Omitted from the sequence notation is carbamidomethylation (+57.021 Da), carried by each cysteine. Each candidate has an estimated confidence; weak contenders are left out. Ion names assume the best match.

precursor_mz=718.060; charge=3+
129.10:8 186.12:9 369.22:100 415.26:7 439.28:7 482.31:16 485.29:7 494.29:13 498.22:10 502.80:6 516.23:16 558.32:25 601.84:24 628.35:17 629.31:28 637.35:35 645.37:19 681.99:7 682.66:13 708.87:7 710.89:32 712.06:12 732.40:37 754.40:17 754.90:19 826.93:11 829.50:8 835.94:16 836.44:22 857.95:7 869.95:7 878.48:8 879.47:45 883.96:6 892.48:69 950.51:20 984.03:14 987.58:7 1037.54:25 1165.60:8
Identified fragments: {"369.22": "y3", "482.31": "y4", "645.37": "y5", "732.40": "y6", "879.47": "y7", "950.51": "y8", "1037.54": "y9", "1165.60": "y10", "984.03": "y18++", "186.12": "b2", "439.28": "b4", "829.50": "b8", "415.26": "b8++", "987.58": "b10", "494.29": "b10++", "558.32": "b11++", "601.84": "b12++", "637.35": "b13++", "710.89": "b14++", "754.40": "b15++", "835.94": "b16++", "892.48": "b17++", "628.35": "y5-NH3", "485.29": "b10-H2O++", "826.93": "b16-H2O++", "883.96": "b17-NH3++", "712.06": "precursor-H2O+++", "754.90": "b15++ M+1", "836.44": "b16++ M+1"}
Ranked matches:
1) GKPRPPPVSAQSAFSYIPPR - 0.99
Modified residues: none
Bond coverage: 11 of 19
Precursor neutral mass: 2151.158 Da
Order taken from the database: G1-K2, P3-R4, P5-V8, S9-A10, P18-R20

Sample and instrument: Recorded for this sample: run type: standard. The data were collected using HCD fragmentation. Material: synthetic peptides.